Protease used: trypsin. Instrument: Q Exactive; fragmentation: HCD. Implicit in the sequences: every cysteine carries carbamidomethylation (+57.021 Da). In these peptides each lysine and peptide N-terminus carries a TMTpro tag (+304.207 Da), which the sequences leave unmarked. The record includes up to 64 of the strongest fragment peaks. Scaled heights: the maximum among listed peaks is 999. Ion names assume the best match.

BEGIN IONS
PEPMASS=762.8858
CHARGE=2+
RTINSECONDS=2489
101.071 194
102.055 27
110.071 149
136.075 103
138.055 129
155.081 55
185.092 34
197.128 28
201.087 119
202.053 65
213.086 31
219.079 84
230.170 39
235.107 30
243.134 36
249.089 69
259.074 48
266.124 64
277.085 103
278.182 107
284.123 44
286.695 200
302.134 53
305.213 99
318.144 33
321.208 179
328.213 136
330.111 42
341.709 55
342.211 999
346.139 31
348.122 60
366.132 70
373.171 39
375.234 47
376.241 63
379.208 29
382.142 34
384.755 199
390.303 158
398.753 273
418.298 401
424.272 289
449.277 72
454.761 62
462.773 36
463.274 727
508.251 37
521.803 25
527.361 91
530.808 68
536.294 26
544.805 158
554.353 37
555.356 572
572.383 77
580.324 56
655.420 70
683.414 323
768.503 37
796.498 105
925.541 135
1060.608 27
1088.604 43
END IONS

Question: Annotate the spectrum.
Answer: b5^2 (463.274); b2 (555.356); b1 (418.298); b3 (683.414); imm. Q (101.071); a1 (390.303); b6^2 (544.805); imm. H (110.071); b5 (925.541); y2-18 (201.087); b4 (796.498); imm. Y (136.075); internal M[Oxidation]E (277.085); cleaved tag (305.213); a2 (527.361); internal AM[Oxidation] (219.079); y3 (366.132); a3 (655.420); internal M[Oxidation]E-28 (249.089); internal HQ (266.124); b5-17^2 (454.761); y3-18 (348.122); b7^2 (580.324); y3-64 (302.134); internal M[Oxidation]E-18 (259.074); b6 (1088.604); y4-64 (373.171); internal HQIE (508.251); a4 (768.503); internal IE (243.134); internal YAM[Oxidation] (382.142); internal YA (235.107); internal HQI (379.208); a6 (1060.608); imm. E (102.055); b6-17^2 (536.294)

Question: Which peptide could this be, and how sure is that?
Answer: IHQIEYAM[Oxidation]EA 0.99

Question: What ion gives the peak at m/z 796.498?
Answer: m/z 796.498 is due to b4, that is, the first 4 residues (IHQI), charge 1+.

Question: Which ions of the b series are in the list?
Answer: b1, b2, b3, b4, b5, b6 and b7.